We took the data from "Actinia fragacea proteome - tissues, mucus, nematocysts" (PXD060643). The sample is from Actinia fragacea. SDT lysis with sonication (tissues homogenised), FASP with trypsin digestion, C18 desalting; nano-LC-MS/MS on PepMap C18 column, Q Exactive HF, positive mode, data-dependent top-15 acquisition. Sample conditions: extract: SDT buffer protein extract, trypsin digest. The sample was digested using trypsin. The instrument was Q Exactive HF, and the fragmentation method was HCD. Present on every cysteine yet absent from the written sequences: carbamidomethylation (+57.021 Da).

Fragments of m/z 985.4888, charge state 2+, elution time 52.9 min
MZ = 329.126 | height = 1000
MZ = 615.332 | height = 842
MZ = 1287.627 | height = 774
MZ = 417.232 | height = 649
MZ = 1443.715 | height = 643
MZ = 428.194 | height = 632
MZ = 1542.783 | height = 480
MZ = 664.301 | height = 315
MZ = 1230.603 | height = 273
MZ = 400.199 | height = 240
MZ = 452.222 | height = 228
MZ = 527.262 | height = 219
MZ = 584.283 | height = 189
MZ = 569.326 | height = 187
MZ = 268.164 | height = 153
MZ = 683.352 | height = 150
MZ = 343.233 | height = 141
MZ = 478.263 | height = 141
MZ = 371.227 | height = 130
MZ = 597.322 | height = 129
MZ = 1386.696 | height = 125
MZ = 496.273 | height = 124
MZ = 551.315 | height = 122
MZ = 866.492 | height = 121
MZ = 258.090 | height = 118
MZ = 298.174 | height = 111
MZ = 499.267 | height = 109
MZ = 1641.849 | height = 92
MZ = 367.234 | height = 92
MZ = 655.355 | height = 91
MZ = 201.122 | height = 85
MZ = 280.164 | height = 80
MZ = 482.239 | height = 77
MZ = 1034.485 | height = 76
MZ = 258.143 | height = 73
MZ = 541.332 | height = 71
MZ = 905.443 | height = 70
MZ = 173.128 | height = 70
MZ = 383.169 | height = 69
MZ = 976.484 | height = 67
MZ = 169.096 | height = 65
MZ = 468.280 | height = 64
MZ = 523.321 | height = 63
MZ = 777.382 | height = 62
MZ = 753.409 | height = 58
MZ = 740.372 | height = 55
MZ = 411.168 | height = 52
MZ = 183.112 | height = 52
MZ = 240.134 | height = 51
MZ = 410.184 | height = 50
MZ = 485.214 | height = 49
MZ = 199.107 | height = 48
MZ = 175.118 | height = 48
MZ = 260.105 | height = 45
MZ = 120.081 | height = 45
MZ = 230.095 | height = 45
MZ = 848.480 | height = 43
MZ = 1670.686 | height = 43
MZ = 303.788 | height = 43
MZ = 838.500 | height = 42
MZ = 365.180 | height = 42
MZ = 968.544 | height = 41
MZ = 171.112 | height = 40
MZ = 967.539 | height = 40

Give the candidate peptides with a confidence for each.
* CPAVVGVGPVEQLPDYNR	99%

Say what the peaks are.
175.118: y_1; 452.222: y_3; 664.301: y_5; 777.382: y_6; 905.443: y_7; 1034.485: y_8; 1230.603: y_10; 1287.627: y_11; 1386.696: y_12; 1443.715: y_13; 1542.783: y_14; 1641.849: y_15; 258.090: b_2; 329.126: b_3; 428.194: b_4; 527.262: b_5; 584.283: b_6; 683.352: b_7; 740.372: b_8; 410.184: b_4-H2O; 230.095: a_2; 400.199: a_4; 499.267: a_5; 655.355: a_7; 976.484: prec-H2O++; 169.096: int PA; 171.112: int AV; 268.164: int PAV; 367.234: int PAVV; 523.321: int PAVVGV